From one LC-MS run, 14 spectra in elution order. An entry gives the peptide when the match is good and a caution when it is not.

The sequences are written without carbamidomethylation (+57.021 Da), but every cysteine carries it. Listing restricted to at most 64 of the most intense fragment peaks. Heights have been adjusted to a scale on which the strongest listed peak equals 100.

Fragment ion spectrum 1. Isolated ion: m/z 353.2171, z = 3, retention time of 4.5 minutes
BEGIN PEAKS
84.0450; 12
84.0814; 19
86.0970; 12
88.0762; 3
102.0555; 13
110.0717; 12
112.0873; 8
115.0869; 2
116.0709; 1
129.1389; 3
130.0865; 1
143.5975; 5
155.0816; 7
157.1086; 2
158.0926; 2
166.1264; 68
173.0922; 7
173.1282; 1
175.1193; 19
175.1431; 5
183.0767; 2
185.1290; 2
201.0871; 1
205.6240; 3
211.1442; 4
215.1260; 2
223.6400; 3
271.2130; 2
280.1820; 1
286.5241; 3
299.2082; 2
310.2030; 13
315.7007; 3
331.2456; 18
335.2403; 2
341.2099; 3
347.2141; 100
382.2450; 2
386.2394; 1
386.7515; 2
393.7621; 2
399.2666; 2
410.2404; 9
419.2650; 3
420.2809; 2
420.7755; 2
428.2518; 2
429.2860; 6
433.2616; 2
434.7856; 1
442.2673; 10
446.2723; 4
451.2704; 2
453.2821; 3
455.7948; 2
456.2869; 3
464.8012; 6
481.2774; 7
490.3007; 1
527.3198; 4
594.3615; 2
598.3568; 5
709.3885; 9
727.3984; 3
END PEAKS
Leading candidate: EAAK[Dimethyl]ALDK[Dimethyl]R
Match probability: 0.90
Taxon: Mus musculus
What each peak is: immonium E-H2O = 84.05, immonium L/I = 86.10, a1 = 102.06, immonium R-NH3 = 112.09, y1-H2O = 157.11, y1-NH3 = 158.09, y2^2 = 166.13, a2 = 173.09, y1 = 175.12, b2-H2O = 183.08, internal AL = 185.13, b2 = 201.09, b4-H2O^2 = 205.62, y3-NH3^2 = 215.13, y3^2 = 223.64, y4^2 = 280.18, y7^3 = 286.52, internal AAK[Dimethyl] = 299.21, y8^3 = 310.20, y5^2 = 315.70, y2 = 331.25, prec-H2O^3 = 347.21, y6^2 = 393.76, b4-H2O = 410.24, y7-H2O^2 = 420.28, b4 = 428.25, y7^2 = 429.29, b8-H2O^2 = 433.26, b8^2 = 442.27, y3 = 446.27, y8-H2O^2 = 455.79, y8-NH3^2 = 456.29, y8^2 = 464.80, b5-H2O = 481.28, b6-H2O = 594.36, b7-H2O = 709.39, b7 = 727.40

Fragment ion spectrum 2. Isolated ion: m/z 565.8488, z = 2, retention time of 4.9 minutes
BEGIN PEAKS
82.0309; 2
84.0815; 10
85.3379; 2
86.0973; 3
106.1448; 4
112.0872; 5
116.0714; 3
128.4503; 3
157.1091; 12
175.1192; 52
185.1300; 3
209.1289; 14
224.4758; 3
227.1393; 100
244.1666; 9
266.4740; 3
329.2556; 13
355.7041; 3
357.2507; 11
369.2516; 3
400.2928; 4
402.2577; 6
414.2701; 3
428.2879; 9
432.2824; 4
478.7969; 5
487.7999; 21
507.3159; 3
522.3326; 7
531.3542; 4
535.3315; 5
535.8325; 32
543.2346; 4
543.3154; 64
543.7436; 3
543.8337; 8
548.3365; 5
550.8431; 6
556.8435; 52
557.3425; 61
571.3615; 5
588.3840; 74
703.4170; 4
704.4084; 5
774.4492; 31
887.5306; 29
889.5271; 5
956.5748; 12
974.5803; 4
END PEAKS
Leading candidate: SK[Dimethyl]IADGTVK[Dimethyl]R
Match probability: 0.90
Taxon: Mus musculus
What each peak is: immonium L/I = 86.10, immonium R-NH3 = 112.09, y1-H2O = 157.11, y1 = 175.12, internal IA = 185.13, b2-NH3 = 227.14, b2 = 244.17, a3 = 329.26, b3 = 357.25, a4 = 400.29, internal GTVK[Dimethyl] = 414.27, b4 = 428.29, b9^2 = 478.80, y9^2 = 522.33, b5 = 543.32, prec-H2O^2 = 556.84, prec-NH3^2 = 557.34, y5-NH3 = 571.36, y5 = 588.38, y6 = 703.42, y7 = 774.45, y8 = 887.53, b9 = 956.57

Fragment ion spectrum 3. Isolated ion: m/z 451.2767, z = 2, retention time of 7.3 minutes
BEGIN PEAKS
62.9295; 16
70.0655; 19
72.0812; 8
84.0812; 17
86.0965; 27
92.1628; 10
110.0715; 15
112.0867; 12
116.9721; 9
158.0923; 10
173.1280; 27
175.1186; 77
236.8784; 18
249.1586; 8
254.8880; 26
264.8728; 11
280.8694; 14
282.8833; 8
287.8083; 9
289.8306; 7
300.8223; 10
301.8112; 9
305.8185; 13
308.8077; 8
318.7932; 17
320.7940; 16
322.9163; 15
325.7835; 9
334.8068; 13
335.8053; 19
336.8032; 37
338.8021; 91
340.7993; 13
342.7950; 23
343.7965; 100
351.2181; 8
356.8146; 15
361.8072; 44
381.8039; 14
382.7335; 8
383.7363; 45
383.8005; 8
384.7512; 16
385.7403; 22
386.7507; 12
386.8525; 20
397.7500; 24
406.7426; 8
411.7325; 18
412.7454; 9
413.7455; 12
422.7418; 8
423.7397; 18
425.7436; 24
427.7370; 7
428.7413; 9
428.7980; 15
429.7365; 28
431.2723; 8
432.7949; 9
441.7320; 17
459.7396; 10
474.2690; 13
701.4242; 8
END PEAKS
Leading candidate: no confident match

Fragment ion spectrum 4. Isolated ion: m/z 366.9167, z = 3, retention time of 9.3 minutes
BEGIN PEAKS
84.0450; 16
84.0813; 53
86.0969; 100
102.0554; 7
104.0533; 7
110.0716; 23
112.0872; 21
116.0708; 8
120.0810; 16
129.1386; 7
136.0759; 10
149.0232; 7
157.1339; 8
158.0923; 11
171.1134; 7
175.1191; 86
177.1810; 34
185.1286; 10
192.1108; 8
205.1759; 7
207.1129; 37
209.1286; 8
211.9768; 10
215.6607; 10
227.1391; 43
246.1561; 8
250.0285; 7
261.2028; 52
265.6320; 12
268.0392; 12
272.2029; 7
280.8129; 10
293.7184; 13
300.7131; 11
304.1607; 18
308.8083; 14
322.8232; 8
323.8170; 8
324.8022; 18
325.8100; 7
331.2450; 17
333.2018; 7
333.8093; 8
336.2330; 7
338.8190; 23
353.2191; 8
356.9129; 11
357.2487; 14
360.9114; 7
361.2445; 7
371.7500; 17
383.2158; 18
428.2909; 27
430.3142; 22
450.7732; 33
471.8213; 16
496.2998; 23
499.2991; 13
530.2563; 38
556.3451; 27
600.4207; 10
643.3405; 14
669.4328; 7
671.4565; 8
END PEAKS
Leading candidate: SK[Dimethyl]IAAGLVK[Dimethyl]R
Match probability: 0.85
Taxon: Mus musculus
What each peak is: immonium L/I = 86.10, immonium R-NH3 = 112.09, y1-NH3 = 158.09, y1 = 175.12, y3^2 = 215.66, b2-NH3 = 227.14, y4^2 = 272.20, y5^2 = 300.71, y2 = 331.25, y6^2 = 336.23, b3 = 357.25, prec-H2O^3 = 360.91, prec-NH3^3 = 361.24, y7^2 = 371.75, b4 = 428.29, y3 = 430.31, b6 = 556.35, y5 = 600.42, b7 = 669.43, y6 = 671.46

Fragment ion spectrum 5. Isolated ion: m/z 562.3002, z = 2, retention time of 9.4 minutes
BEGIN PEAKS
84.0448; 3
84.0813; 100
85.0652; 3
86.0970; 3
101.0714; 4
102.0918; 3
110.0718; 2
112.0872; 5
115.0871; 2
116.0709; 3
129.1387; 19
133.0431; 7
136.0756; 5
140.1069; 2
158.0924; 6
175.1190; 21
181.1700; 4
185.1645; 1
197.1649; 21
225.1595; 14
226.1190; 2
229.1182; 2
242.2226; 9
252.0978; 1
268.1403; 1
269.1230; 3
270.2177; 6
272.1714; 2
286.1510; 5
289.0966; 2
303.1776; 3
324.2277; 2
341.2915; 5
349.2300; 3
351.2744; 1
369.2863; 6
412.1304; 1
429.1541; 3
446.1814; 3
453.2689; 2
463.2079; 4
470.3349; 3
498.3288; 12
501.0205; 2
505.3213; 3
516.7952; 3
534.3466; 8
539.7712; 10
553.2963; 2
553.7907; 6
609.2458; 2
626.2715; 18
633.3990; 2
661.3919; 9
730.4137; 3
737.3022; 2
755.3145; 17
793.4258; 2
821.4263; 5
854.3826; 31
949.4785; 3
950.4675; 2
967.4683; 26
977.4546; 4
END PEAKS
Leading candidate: [Dimethyl]-KLVEYCQR
Match probability: 0.55
Alternative assignments: K[Dimethyl]LVEYCQR, probability 0.30
Positional isomers that this scan does not fully resolve.
Taxon: Mus musculus
What each peak is for the leading candidate: immonium E-H2O = 84.04, immonium K-NH3 = 84.08, immonium L/I = 86.10, immonium Q = 101.07, immonium R-NH3 = 112.09, a1 = 129.14, immonium C(cam) = 133.04, immonium Y = 136.08, y1-NH3 = 158.09, y1 = 175.12, internal VE = 229.12, a2 = 242.22, b2 = 270.22, y2-NH3 = 286.15, internal CQ = 289.10, y2 = 303.18, a3 = 341.29, b3-H2O = 351.27, b3 = 369.29, y3-NH3 = 446.18, y3 = 463.21, a4 = 470.33, b4 = 498.33, prec-H2O^2 = 553.30, prec-NH3^2 = 553.79, y4-NH3 = 609.25, y4 = 626.27, a5 = 633.40, b5 = 661.39, y5-H2O = 737.30, y5 = 755.31, a6 = 793.43, b6 = 821.43, y6 = 854.38, b7 = 949.48, y7 = 967.47

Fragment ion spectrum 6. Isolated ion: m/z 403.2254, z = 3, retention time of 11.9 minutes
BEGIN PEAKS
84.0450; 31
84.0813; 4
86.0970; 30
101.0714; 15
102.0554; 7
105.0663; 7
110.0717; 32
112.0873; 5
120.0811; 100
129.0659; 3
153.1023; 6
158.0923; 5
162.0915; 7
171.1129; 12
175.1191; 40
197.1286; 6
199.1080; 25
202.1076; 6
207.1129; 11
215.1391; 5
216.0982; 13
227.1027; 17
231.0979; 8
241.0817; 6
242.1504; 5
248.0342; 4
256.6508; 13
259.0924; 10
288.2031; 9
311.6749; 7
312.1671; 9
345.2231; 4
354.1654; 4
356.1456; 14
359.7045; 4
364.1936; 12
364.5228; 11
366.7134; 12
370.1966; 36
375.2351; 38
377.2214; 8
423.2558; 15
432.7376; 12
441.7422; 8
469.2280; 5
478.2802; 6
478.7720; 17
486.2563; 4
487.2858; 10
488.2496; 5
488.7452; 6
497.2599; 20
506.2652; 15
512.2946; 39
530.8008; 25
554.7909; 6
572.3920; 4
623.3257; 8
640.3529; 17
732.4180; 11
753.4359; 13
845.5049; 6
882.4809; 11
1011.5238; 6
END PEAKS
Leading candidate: FSQICAK[Dimethyl]AVR
Match probability: 0.90
Taxon: Mus musculus
What each peak is: immonium Q-NH3 = 84.05, immonium L/I = 86.10, immonium Q = 101.07, immonium R-NH3 = 112.09, immonium F = 120.08, y1-NH3 = 158.09, y1 = 175.12, a2 = 207.11, y3 = 345.22, y6^2 = 366.71, y7^2 = 423.26, y8-NH3^2 = 478.77, y8^2 = 487.29, y9^2 = 530.80, y5 = 572.39, y6 = 732.42, y7 = 845.50

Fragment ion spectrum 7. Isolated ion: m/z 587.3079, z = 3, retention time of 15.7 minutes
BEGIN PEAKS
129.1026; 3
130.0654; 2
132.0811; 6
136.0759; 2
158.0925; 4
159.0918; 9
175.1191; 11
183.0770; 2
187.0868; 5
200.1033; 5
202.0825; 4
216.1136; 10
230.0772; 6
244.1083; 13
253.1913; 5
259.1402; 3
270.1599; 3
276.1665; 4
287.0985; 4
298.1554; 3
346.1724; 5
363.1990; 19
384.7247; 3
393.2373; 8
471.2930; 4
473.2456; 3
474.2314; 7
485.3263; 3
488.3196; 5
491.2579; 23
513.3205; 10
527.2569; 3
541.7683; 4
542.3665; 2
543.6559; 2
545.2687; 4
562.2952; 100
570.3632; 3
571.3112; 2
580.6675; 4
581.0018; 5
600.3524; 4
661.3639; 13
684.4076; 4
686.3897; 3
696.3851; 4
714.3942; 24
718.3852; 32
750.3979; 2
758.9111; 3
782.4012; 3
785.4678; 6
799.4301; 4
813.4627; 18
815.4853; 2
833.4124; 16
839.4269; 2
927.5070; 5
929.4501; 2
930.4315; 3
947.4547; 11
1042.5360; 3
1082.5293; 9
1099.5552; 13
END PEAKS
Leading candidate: GWLK[Dimethyl]SNVNDGVAQSTR
Match probability: 0.85
Taxon: Mus musculus
What each peak is: y1-NH3 = 158.09, immonium W = 159.09, y1 = 175.12, internal AQ = 200.10, internal SN = 202.08, a2 = 216.11, internal ND = 230.08, b2 = 244.11, y2-NH3 = 259.14, y2 = 276.17, internal NDG = 287.10, y3-NH3 = 346.17, y3 = 363.20, internal LK[Dimethyl]SN = 471.29, y4-H2O = 473.25, y9^2 = 474.23, a4 = 485.33, y4 = 491.26, b4 = 513.32, b10-NH3^2 = 541.77, y5-NH3 = 545.27, y5 = 562.30, b5 = 600.35, y6 = 661.36, b6-H2O = 696.39, b6 = 714.39, y7 = 718.39, y14-NH3^2 = 750.40, y14^2 = 758.91, a7 = 785.47, b7 = 813.46, y8 = 833.41, b8 = 927.51, y9-H2O = 929.45, y9-NH3 = 930.43, y9 = 947.45, b9 = 1042.54, b10-NH3 = 1082.53, b10 = 1099.56

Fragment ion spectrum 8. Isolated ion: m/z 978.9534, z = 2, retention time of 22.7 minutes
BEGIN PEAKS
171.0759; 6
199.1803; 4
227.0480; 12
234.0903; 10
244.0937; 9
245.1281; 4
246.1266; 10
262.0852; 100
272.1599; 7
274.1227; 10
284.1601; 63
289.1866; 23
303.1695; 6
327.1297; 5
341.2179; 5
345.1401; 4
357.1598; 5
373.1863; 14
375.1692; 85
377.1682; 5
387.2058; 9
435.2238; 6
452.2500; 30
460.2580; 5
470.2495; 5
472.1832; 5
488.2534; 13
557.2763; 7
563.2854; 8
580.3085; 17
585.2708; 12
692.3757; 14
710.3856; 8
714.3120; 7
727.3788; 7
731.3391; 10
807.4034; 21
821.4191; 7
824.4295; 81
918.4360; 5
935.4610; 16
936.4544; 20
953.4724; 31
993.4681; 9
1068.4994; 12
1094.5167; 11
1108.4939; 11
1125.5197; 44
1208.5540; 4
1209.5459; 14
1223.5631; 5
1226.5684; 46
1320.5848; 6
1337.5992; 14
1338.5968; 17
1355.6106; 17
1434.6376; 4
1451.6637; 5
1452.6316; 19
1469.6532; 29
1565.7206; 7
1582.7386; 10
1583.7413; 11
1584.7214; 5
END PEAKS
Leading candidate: TCLLNETGDEPFQYK[Dimethyl]N
Match probability: 0.90
What each peak is: a2 = 234.09, internal NE = 244.09, internal PF = 245.13, internal CL-CO = 246.13, b2 = 262.09, y2-NH3 = 272.16, internal CL = 274.12, y2 = 289.19, internal NET-H2O = 327.13, internal LLN = 341.22, internal NET = 345.14, b3-H2O = 357.16, internal PFQ = 373.19, b3 = 375.17, internal CLL = 387.21, y3-NH3 = 435.22, y3 = 452.25, a4 = 460.26, b4 = 488.25, y4-NH3 = 563.29, y4 = 580.31, b5-NH3 = 585.27, internal PFQYK[Dimethyl] = 692.38, b6-NH3 = 714.31, y5 = 727.38, b6 = 731.34, y6-NH3 = 807.40, y6 = 824.43, y7-H2O = 935.46, y7-NH3 = 936.45, y7 = 953.47, y8 = 1068.50, y9-NH3 = 1108.49, y9 = 1125.52, y10-H2O = 1208.55, y10-NH3 = 1209.55, y10 = 1226.57, y11-H2O = 1337.60, y11-H2O iso1 = 1338.60, y11 = 1355.61, y12-NH3 = 1452.63, y12 = 1469.65, y13-NH3 = 1565.72, y13 = 1582.74, y13 iso1 = 1583.74

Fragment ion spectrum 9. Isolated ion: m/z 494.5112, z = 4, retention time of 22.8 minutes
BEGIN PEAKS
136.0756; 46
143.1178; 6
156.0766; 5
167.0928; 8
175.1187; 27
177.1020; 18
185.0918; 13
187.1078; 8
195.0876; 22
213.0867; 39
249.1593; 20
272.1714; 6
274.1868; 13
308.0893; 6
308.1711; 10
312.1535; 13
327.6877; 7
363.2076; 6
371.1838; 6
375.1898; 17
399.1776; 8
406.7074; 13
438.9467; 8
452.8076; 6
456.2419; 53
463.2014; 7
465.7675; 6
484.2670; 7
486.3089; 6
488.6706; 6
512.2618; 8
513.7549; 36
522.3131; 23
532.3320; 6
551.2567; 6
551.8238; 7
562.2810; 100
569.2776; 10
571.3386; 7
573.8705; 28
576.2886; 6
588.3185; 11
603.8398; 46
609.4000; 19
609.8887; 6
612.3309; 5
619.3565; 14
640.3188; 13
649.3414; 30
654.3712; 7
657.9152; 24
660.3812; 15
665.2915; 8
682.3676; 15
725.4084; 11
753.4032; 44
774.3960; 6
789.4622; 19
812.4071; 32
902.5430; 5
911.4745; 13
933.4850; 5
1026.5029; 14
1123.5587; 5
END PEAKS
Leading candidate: GFGHIGIAVPDVYSACK[Dimethyl]R
Match probability: 0.85
Taxon: Mus musculus
What each peak is: immonium Y = 136.08, internal GH-CO = 167.09, y1 = 175.12, a2 = 177.10, internal PD-CO = 185.09, internal GH = 195.09, internal PD = 213.09, internal GHI = 308.17, internal VPD = 312.15, a4 = 371.18, y9^3 = 375.19, b4 = 399.18, y6^2 = 406.71, y7^2 = 456.24, a5 = 484.27, b5 = 512.26, y8^2 = 513.75, y9^2 = 562.28, b6 = 569.28, y5 = 649.34, a7 = 654.37, b7 = 682.37, a8 = 725.41, b8 = 753.40, y6 = 812.41, y7 = 911.47, y8 = 1026.50, y9 = 1123.56

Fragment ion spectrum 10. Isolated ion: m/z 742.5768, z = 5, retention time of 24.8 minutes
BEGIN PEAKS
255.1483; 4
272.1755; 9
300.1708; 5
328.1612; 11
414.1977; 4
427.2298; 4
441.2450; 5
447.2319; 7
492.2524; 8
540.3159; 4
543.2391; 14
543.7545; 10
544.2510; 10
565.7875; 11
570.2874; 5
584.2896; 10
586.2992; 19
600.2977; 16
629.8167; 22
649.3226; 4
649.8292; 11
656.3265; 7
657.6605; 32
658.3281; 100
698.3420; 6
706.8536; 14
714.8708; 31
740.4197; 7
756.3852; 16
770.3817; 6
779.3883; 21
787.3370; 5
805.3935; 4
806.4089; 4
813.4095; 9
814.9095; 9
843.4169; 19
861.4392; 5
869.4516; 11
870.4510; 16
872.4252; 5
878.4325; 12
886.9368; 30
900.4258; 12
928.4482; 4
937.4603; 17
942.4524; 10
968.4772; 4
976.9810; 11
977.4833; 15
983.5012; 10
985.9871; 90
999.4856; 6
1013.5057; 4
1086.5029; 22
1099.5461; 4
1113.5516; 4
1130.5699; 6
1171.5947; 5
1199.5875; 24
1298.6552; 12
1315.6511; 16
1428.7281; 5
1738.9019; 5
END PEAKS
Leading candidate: WLGPK[Dimethyl]GSDCGIVNVNIPTSGAEIGGAFGGEK[Dimethyl]HTGGGR
Match probability: 0.80
What each peak is: a2 = 272.18, b2 = 300.17, internal NVN = 328.16, internal PTSGA = 414.20, internal VNVN = 427.23, internal NVNI = 441.25, y5 = 447.23, y10^2 = 492.25, internal PTSGAE = 543.24, b10^2 = 543.75, b10^2 iso1 = 544.25, y11^2 = 565.79, y6 = 584.29, b11^2 = 600.30, y13^2 = 629.82, y14-H2O^2 = 649.32, b12^2 = 649.83, y21^3 = 657.66, y14^2 = 658.33, b13-NH3^2 = 698.34, b13^2 = 706.85, y15^2 = 714.87, y7 = 740.42, b14^2 = 756.39, y16-H2O^2 = 770.38, y16^2 = 779.39, b15^2 = 813.41, y17^2 = 814.91, y18^2 = 843.42, b16-NH3^2 = 861.44, b8 = 869.45, y19^2 = 886.94, y20-H2O^2 = 928.45, y20^2 = 937.46, y21-H2O^2 = 976.98, y21-H2O^2 iso1 = 977.48, y10 = 983.50, y21^2 = 985.99, b10 = 1086.50, y23^2 = 1099.55, y11-NH3 = 1113.55, y11 = 1130.57, a11 = 1171.59, b11 = 1199.59, b12 = 1298.66, y14 = 1315.65, y15 = 1428.73, b16 = 1738.90

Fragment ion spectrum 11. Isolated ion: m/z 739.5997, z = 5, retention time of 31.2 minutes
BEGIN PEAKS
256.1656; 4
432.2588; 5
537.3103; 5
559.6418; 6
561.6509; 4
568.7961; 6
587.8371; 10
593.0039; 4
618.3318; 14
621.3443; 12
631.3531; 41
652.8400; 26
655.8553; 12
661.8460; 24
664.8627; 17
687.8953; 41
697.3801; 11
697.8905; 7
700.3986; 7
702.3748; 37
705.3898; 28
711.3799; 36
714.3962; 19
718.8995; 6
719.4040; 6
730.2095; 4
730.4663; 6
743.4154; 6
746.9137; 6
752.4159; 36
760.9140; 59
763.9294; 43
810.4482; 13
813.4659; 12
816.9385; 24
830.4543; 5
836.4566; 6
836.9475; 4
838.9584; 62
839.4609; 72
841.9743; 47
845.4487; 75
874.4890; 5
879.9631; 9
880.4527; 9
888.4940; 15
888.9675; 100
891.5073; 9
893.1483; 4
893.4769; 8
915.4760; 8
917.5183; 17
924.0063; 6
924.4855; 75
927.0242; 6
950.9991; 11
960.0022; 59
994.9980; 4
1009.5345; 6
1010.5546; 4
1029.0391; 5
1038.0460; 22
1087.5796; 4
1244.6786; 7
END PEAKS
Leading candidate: SALEAAHK[Dimethyl]GWGVSVVVGVAASGEEISTRPFQLVTGR
Match probability: 0.75
What each peak is: internal VVG = 256.17, y4 = 432.26, y9^2 = 537.31, b17^3 = 559.64, b11^2 = 568.80, y10^2 = 587.84, b12^2 = 618.33, y11^2 = 631.35, b13-H2O^2 = 652.84, b13^2 = 661.85, y12^2 = 687.90, b14-H2O^2 = 702.37, b14^2 = 711.38, y13-H2O^2 = 743.42, y13^2 = 752.42, b15^2 = 760.91, b16^2 = 810.45, y14^2 = 816.94, b8 = 836.46, b17^2 = 838.96, b17^2 iso1 = 839.46, y15^2 = 845.45, y16-NH3^2 = 880.45, b18^2 = 888.49, y16^2 = 888.97, b9 = 893.48, y17-H2O^2 = 915.48, y8 = 917.52, b19^2 = 924.01, y17^2 = 924.49, y18^2 = 960.00, y19^2 = 1009.53, y20-H2O^2 = 1029.04, y20^2 = 1038.05, y21^2 = 1087.58, y11-NH3 = 1244.68

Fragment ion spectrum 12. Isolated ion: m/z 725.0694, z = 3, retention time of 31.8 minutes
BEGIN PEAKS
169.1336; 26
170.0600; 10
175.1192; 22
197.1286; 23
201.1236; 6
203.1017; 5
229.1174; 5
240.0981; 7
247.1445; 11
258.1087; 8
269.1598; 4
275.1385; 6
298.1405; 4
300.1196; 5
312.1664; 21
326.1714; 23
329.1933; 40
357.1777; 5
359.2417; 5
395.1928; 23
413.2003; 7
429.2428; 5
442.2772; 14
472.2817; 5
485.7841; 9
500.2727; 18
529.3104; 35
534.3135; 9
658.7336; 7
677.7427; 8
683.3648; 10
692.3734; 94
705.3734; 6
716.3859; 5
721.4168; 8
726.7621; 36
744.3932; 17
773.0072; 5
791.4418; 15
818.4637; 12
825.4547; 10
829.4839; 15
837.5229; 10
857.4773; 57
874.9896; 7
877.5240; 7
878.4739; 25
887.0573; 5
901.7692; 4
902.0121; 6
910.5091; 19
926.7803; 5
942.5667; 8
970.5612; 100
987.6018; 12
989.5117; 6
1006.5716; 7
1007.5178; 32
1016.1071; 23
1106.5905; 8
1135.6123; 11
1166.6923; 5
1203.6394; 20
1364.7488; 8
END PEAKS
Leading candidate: DLDK[Dimethyl]PFLLPVESVYSIPGR
Match probability: 0.85
Taxon: Mus musculus
What each peak is: internal PV-CO = 169.13, y1 = 175.12, internal PV = 197.13, a2 = 201.12, b2 = 229.12, y3-NH3 = 312.17, internal PVE = 326.17, y3 = 329.19, internal PVES = 413.20, b7^2 = 429.24, y4 = 442.28, b8^2 = 485.78, b4 = 500.27, y5 = 529.31, b9^2 = 534.31, b12-NH3^2 = 683.36, y6 = 692.37, b6 = 744.39, y7 = 791.44, a7 = 829.48, b7 = 857.48, y8 = 878.47, a8 = 942.57, b8 = 970.56, y9-H2O = 989.51, y9 = 1007.52, y10 = 1106.59, b10 = 1166.69, y11 = 1203.64, b12-H2O = 1364.75

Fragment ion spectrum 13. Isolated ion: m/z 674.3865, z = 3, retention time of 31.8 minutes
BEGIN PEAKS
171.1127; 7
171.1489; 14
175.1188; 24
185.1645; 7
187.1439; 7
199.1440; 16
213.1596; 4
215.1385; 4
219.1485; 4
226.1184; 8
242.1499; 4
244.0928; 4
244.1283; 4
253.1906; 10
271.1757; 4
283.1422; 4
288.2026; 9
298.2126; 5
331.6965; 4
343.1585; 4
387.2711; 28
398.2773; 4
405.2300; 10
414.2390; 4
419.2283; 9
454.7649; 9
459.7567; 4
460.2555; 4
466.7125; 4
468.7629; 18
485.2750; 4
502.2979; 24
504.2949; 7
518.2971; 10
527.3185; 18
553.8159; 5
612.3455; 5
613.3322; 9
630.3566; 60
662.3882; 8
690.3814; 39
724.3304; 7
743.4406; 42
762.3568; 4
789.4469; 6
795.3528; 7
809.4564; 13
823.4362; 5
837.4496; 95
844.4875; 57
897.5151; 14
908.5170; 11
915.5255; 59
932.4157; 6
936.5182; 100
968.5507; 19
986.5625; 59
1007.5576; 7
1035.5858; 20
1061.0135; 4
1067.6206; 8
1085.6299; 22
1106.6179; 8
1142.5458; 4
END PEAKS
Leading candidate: LK[Dimethyl]QEYFVVAATLQDVIR
Match probability: 0.85
Taxon: Mus musculus
What each peak is: internal VA = 171.11, internal VV-CO = 171.15, y1 = 175.12, internal VI-CO = 185.16, internal TL-CO = 187.14, internal VV = 199.14, internal VI = 213.16, internal TL = 215.14, internal AAT-H2O = 226.12, internal LQ = 242.15, internal QD = 244.09, internal AAT = 244.13, b2-NH3 = 253.19, y2-NH3 = 271.18, y2 = 288.20, internal QDV = 343.16, y3 = 387.27, b3 = 398.28, y7-NH3^2 = 414.24, b6^2 = 419.23, b7-H2O^2 = 459.76, b7-H2O^2 iso1 = 460.26, b7^2 = 468.76, y4-NH3 = 485.28, y4 = 502.30, b8^2 = 518.30, b4 = 527.32, b9^2 = 553.82, y5-H2O = 612.35, y5-NH3 = 613.33, y5 = 630.36, a5 = 662.39, b5 = 690.38, y6 = 743.44, a6 = 809.46, b6 = 837.45, y7 = 844.49, y8-H2O = 897.52, a7 = 908.52, y8 = 915.53, b7 = 936.52, y9-H2O = 968.55, y9 = 986.56, b8 = 1035.59, y10-H2O = 1067.62, y10 = 1085.63, b9 = 1106.62

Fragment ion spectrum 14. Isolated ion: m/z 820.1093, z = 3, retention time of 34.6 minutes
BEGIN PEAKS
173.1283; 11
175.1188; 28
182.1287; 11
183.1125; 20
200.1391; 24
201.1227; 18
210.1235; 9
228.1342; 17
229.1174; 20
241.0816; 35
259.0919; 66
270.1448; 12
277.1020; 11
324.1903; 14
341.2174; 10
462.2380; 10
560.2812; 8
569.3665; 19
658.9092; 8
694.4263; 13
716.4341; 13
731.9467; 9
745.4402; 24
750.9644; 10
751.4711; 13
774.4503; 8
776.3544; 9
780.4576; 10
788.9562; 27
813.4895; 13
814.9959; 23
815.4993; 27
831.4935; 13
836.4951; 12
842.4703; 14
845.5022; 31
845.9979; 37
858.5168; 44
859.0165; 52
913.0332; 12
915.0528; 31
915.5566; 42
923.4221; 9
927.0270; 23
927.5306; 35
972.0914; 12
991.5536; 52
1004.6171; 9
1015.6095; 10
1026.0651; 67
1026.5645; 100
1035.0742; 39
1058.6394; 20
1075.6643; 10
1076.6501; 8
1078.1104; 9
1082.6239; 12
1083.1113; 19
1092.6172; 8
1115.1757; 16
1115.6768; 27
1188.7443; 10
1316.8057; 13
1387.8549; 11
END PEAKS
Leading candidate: VELAK[Dimethyl]FFQTQIK[Dimethyl]SLYESIEE
Match probability: 0.85
Taxon: Mus musculus
What each peak is: a2 = 201.12, b2 = 229.12, y2-H2O = 259.09, y2 = 277.10, b3-H2O = 324.19, b5 = 569.37, b6 = 716.43, b12^2 = 745.44, b13-NH3^2 = 780.46, b13^2 = 788.96, b14-H2O^2 = 836.50, b14^2 = 845.50, b14^2 iso1 = 846.00, b15^2 = 927.03, b15^2 iso1 = 927.53, b8 = 991.55, b17-H2O^2 = 1026.07, b17-NH3^2 = 1026.56, b17^2 = 1035.07, b18-NH3^2 = 1083.11, b9 = 1092.62

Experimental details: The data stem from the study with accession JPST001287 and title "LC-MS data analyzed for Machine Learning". Sample origin: Mus musculus. Recorded for this sample: strain: C57BL/6; material: liver; health: healthy adult male; extract: tryptic and Lys-C peptides; mix: light and heavy dimethyl-labelled liver digest 1:1. Proteolysis: trypsin. Instrument | Q Exactive.